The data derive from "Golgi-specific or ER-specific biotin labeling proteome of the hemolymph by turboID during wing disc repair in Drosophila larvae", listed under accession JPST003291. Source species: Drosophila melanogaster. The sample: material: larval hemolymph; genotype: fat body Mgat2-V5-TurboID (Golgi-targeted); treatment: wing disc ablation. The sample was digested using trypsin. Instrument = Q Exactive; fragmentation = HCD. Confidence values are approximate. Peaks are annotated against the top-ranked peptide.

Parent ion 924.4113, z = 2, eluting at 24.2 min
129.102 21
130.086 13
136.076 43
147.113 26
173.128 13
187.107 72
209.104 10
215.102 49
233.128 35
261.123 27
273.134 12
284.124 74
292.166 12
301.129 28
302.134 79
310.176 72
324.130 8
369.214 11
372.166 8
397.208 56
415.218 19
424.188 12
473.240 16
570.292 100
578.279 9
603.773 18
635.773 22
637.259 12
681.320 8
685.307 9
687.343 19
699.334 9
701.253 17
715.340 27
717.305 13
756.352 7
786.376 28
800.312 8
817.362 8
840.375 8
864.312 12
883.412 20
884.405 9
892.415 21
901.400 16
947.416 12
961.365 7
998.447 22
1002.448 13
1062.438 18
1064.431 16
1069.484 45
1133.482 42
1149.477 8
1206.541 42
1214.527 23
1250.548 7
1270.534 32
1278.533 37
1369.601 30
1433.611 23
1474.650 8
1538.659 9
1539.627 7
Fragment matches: 129.102 -> y1-H2O+, 130.086 -> y1-NH3+, 136.076 -> imm(Y), 147.113 -> y1+, 187.107 -> a2+, 209.104 -> int HA, 215.102 -> b2+, 233.128 -> int PY-CO, 261.123 -> int PY, 273.134 -> int YH-CO, 284.124 -> b3-H2O+, 292.166 -> y2-H2O+, 301.129 -> int YH, 302.134 -> b3+, 310.176 -> y2+, 324.130 -> int HAD, 372.166 -> int YHA, 397.208 -> b4-H2O+, 415.218 -> b4+, 424.188 -> int PYY, 473.240 -> y3+, 570.292 -> y4+, 578.279 -> b5+, 603.773 -> y10-CH4SO++, 635.773 -> y10++, 681.320 -> y5-H2O+, 685.307 -> y11-CH4SO++, 687.343 -> a6+, 699.334 -> y5+, 715.340 -> b6+, 717.305 -> y11++, 786.376 -> b7+, 817.362 -> y13++, 883.412 -> y7-CH4SO+, 892.415 -> precursor-CH4SO++, 901.400 -> b8+, 947.416 -> y7+, 998.447 -> y8-CH4SO+, 1002.448 -> b9+, 1062.438 -> y8+, 1069.484 -> y9-CH4SO+, 1133.482 -> y9+, 1149.477 -> b10+, 1206.541 -> y10-CH4SO+, 1214.527 -> b11-CH4SO+, 1270.534 -> y10+, 1278.533 -> b11+, 1369.601 -> y11-CH4SO+, 1433.611 -> y11+, 1474.650 -> b13-CH4SO+
Suggested sequence: DVSIYHADTM[+15.9949]EPYYK [almost certain]
Modified residues: oxidation on M10
Chemical formula: C83H118N18O28S
Calculated mass: 1846.8084 Da
Error: -0.2 ppm
Intensity explained: 91%
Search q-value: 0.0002
Source protein: Larval serum protein 1 beta chain (Lsp1beta, P11996)
Protein positions: 750-764
Species: Drosophila melanogaster
Measured neutral mass: 1846.808 Da
Residues the ladder does not order: D1-V2